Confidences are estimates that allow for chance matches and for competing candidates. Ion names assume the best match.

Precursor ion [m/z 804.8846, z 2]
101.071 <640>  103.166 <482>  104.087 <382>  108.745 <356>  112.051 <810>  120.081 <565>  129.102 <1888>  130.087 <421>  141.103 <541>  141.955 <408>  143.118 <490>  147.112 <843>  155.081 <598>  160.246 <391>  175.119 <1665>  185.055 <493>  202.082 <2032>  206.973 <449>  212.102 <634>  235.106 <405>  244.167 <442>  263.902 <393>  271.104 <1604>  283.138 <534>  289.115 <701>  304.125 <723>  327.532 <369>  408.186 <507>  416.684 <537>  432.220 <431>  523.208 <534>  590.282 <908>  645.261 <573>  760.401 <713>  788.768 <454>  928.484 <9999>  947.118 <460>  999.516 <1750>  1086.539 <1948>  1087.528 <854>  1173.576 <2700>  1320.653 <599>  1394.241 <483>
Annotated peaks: {"175.119": "y1+", "432.220": "y3+", "590.282": "y5+", "760.401": "y7+", "928.484": "y9+", "999.516": "y10+", "1086.539": "y11+", "1173.576": "y12+", "1320.653": "y13+", "202.082": "b2+", "289.115": "b3+", "523.208": "b5+", "185.055": "b2-NH3+", "271.104": "b3-H2O+", "235.106": "int SF", "101.071": "imm Q", "120.081": "imm F"}
Possible identities:
- SNSFSSAPAGLSAEQR: very strong
PTMs: none
Calculated mass: 1607.7540 Da
Mass error: +0.4 ppm
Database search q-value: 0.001
Protein match: CBM20 domain-containing protein (D9Q98_005287, A0A9D4TP61)
Position in protein: 504-519
Species: Chlorella vulgaris

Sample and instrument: Species: Chlorella vulgaris. Recorded for this sample: material: whole cells; treatment: spark discharge; extract: pellet; time: directly processed. Cleaved with trypsin. Fragment spectra were generated by HCD and measured on Q Exactive.